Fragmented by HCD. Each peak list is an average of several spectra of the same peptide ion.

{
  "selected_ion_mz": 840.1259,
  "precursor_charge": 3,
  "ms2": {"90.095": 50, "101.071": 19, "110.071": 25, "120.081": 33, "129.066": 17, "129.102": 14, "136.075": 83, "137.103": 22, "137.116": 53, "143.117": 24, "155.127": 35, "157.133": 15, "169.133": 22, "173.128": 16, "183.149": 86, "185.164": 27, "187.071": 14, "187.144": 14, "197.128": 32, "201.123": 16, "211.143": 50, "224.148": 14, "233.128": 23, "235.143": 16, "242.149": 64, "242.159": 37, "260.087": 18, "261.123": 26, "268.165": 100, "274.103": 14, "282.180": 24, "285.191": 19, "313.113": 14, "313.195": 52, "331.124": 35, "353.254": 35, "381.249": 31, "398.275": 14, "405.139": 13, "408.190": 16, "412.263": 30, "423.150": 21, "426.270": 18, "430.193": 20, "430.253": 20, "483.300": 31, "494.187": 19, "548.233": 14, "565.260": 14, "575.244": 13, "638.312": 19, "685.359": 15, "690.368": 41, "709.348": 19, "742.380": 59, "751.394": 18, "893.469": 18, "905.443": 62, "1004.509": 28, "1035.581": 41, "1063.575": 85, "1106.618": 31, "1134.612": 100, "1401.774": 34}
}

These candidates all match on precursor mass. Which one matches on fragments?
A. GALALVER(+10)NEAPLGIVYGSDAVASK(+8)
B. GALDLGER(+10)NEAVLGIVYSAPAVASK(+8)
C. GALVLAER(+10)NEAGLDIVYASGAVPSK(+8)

The answer is A. A count of matched b and y ions gives 14 for A, 7 for B and 6 for C.

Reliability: secure, 99%
Peak annotations: a2 101.071; b2 129.066; immonium Y 136.075; y1-H2O 137.116; y1 155.127; y2-H2O 224.148; b3 242.149; y2 242.159; int. GSD 260.087; int. PLG 268.165; int. SDA 274.103; int. APL 282.180; int. GSDA 331.124; int. PLGI 381.249; a5 398.275; y4 412.263; int. YGSD 423.150; b5 426.270; y5 483.300; y7 685.359; y8 742.380; y9 905.443; y10 1004.509; a10 1035.581; b10 1063.575; a11 1106.618; b11 1134.612; b14 1401.774